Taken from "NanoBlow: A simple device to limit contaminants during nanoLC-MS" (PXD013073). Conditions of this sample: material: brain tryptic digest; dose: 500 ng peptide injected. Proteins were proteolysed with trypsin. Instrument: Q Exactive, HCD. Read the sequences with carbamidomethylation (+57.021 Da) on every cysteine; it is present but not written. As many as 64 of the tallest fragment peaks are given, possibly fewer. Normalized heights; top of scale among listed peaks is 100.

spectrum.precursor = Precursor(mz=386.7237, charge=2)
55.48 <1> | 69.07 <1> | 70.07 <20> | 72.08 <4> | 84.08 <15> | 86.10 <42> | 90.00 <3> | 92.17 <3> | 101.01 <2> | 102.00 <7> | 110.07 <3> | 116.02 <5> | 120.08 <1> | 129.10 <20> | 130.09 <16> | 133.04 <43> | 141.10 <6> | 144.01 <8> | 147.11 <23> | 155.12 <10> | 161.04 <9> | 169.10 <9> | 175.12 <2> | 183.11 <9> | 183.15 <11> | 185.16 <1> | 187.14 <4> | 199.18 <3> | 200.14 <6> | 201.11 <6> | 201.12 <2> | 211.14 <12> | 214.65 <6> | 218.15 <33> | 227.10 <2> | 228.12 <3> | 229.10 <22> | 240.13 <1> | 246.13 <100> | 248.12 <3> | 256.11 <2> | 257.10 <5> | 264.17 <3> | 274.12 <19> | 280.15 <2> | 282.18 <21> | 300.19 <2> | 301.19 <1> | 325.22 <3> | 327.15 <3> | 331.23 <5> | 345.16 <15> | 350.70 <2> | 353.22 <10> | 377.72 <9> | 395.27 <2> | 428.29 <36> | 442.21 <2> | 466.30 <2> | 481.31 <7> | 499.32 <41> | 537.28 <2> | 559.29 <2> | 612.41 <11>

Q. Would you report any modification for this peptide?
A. Modifications to report: none.

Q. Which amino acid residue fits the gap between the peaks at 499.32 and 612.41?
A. A difference of 113.09 is observed; it matches leucine or isoleucine (L/I), residue mass 113.08.

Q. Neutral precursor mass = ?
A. The expression (m/z − 1.00728) × 2 evaluates to 771.433 Da.

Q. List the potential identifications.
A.
#1 CLAPLAK	0.99

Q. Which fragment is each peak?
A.
ion	m/z
a2	246.13
a1	133.04
imm L/I	86.10
y5	499.32
y4	428.29
y2	218.15
y1	147.11
int. LAP	282.18
y1-H2O	129.10
imm P	70.07
b2	274.12
y1-NH3	130.09
imm K-NH3	84.08
b3	345.16
int. PL	211.14
int. PL-CO	183.15
y6	612.41
int. APLA	353.22
int. AP	169.10
prec-H2O++	377.72
int. AP-CO	141.10
y4++	214.65
y2-H2O	200.14
y3	331.23
b3-H2O	327.15
y2-NH3	201.12
b2-H2O	256.11
b4	442.21
int. LAPL	395.27
b5-H2O	537.28

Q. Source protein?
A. Glyceraldehyde-3-phosphate dehydrogenase, testis-specific (Gapdhs, Q64467), residues 260 to 266 (shared; other genes: 4).

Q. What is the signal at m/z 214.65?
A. m/z 214.65 = y4++; the last 4 residues (PLAK), charge 2+.